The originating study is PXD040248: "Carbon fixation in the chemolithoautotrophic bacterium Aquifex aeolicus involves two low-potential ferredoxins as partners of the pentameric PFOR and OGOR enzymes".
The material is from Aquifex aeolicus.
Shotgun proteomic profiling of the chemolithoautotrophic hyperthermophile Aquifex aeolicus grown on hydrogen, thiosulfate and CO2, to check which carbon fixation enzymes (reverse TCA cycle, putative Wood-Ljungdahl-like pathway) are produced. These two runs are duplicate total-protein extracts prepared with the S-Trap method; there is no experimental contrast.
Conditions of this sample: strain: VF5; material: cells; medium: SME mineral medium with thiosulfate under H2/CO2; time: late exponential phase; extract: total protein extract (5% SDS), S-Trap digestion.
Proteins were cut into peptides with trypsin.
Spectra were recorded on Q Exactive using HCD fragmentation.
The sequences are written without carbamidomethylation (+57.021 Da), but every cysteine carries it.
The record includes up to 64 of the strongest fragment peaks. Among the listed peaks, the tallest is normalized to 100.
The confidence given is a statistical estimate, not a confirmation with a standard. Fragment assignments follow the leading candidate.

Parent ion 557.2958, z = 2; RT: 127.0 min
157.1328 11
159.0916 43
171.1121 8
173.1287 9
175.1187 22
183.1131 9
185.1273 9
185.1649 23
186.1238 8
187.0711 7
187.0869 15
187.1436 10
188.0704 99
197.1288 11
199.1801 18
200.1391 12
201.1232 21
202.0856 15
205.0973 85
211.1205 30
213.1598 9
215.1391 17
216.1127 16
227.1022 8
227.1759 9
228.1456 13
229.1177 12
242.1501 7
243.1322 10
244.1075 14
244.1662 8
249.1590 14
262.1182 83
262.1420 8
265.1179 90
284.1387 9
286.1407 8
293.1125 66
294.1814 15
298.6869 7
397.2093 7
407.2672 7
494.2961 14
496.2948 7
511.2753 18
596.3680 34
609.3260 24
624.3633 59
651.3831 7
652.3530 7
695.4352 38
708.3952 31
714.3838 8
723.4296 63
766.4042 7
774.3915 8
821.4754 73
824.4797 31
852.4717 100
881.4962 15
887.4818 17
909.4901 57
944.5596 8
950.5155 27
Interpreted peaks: y2 +FK = 294.1814 | y3 +L = 407.2672 | y4 +S = 494.2961 | y5 +D = 609.3260 | y6 +V = 708.3952 | y7 +L = 821.4754 | y8 +E = 950.5155 | b2 +YE = 293.1125 | a2 = 265.1179
What it could be:
#1 YELVDSLFK [almost certain]
Chemical formula: C53H80N10O16
Mass error: +1.5 ppm
Bonds covered: 7 of 8
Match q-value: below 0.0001
Protein's organism: Aquifex aeolicus
Precursor neutral mass: 1112.577 Da
Residues the ladder does not order: F8-K9